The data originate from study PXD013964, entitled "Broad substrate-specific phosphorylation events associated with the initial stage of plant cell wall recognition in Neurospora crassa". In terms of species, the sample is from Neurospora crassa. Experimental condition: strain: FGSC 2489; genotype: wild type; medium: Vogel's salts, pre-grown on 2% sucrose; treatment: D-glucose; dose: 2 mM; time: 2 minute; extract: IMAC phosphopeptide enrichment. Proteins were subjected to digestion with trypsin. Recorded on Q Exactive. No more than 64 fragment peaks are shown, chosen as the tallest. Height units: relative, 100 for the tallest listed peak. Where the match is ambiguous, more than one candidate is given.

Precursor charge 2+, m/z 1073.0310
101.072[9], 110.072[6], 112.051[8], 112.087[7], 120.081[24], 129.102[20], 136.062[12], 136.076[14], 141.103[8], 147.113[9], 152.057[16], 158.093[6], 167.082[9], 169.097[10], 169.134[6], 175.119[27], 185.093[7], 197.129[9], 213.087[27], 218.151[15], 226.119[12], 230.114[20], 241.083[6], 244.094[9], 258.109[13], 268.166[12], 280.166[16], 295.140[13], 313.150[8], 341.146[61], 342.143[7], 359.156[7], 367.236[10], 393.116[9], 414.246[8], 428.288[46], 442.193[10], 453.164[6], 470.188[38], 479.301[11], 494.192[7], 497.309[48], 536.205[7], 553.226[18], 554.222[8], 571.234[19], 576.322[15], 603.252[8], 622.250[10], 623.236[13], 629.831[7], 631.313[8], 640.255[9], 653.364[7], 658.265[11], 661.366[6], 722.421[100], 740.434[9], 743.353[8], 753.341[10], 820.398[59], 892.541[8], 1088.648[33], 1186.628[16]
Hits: {"STPDQETSLPVAVPQS(+79.97)PIAK": "90%"}
Modifications: phosphorylation on S16; Elemental formula: C90H150N23O35P; Theoretical neutral mass: 2144.0402 Da; Intensity explained: 54%
Annotation: 147.113 -> y1; 218.151 -> y2; 428.288 -> y4; 820.398 -> y7; 1186.628 -> y11; 658.265 -> b6; 129.102 -> y1-H2O; 497.309 -> y5-H3PO4; 722.421 -> y7-H3PO4; 1088.648 -> y11-H3PO4; 640.255 -> b6-H2O; 268.166 -> int. PVA; 341.146 -> int. PDQ; 359.156 -> int. QET; 367.236 -> int. PVAV; 393.116 -> int. PQS(+79.97); 442.193 -> int. TPDQ; 470.188 -> int. PDQE; 571.234 -> int. PDQET; 603.252 -> int. PQS(+79.97)PI; 101.072 -> imm. Q